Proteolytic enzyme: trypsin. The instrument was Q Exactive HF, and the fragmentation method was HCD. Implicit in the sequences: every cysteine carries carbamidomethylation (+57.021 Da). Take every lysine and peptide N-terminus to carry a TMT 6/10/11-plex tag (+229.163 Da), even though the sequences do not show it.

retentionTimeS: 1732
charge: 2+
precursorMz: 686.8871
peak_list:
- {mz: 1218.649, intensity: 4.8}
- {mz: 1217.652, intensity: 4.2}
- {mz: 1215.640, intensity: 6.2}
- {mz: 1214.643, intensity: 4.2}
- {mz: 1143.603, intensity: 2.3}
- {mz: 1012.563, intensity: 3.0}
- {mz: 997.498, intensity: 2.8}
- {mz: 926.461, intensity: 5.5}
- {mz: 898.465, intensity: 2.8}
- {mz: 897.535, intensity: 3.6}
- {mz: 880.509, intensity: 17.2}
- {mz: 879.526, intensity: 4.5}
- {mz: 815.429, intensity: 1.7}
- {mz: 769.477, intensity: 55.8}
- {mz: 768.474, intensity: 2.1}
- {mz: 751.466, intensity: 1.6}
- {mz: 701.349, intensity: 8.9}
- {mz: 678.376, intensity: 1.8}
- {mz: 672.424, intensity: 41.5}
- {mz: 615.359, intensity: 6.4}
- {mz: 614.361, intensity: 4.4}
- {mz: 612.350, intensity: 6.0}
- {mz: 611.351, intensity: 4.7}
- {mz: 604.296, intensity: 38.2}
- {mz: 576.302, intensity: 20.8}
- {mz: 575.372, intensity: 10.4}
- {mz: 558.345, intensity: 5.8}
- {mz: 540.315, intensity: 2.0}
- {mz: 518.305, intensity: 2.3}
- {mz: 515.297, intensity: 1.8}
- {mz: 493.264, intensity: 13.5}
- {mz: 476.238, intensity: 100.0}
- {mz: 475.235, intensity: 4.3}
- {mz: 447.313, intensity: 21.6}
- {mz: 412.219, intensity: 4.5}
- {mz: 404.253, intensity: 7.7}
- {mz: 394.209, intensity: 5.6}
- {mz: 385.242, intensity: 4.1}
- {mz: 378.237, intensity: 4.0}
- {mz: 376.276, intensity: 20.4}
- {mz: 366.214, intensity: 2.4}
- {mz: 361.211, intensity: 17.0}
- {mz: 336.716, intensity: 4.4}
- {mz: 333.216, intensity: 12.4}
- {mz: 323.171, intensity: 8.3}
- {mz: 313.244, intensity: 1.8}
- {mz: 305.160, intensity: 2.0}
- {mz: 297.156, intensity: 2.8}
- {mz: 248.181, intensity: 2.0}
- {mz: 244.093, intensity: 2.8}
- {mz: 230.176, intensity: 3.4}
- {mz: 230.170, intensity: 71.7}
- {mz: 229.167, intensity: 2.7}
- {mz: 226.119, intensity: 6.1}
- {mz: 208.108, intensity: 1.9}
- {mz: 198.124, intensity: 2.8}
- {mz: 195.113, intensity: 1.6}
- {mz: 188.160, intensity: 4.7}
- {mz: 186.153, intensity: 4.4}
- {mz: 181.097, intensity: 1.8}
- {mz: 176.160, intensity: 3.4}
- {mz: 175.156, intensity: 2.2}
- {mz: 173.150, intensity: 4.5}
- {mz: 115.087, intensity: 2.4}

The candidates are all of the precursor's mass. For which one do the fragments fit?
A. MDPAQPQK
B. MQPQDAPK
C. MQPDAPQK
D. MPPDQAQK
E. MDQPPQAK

E fits best. Tally of matched b and y ions: 6 for A, 4 for B, 7 for C, 5 for D and 15 for E.

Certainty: almost certain, 99%
Annotation: 195.113 is int. PP, 198.124 is int. QP-CO, 226.119 is int. QP, 230.170 is intact tag, 244.093 is int. DQ, 297.156 is int. PQA, 323.171 is int. QPP, 333.216 is a_1, 336.716 is y_4 2+, 361.211 is b_1, 376.276 is y_1, 385.242 is y_5 2+, 394.209 is int. PPQA, 447.313 is y_2, 476.238 is b_2, 558.345 is y_3-NH3, 575.372 is y_3, 576.302 is a_3, 604.296 is b_3, 672.424 is y_4, 678.376 is p-NH3 2+, 701.349 is b_4, 769.477 is y_5, 880.509 is y_6-NH3, 897.535 is y_6, 898.465 is a_6, 926.461 is b_6, 997.498 is b_7, 1012.563 is y_7